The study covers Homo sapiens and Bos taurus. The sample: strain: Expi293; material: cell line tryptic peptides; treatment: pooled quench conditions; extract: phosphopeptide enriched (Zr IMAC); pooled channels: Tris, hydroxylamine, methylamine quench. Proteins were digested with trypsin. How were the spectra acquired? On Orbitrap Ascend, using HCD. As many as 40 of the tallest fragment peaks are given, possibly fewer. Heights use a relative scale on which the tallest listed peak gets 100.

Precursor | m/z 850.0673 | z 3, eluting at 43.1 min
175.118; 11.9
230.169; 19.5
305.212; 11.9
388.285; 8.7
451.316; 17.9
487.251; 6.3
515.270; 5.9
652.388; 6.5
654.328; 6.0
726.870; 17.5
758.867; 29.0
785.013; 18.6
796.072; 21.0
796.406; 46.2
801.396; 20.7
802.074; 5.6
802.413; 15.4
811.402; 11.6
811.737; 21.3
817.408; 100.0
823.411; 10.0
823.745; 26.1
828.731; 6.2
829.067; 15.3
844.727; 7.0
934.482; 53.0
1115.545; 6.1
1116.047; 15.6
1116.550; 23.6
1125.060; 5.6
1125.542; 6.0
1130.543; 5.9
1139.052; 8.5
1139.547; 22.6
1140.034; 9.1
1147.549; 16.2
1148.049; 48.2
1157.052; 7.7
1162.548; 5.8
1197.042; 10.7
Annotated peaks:
175.118,y1
515.270,y4
934.482,y8
1115.545,y16²⁺
758.867,b10-H3PO4²⁺
817.408,p-H3PO4³⁺
305.212,intact tag
1116.047,y16²⁺+i
1116.550,y16²⁺+2i
Match: (+42.01)-M(+15.99)ERPEEGK(+304.21)QS(+79.97)PPPQPWGR 0.60; else another sequence or form 0.40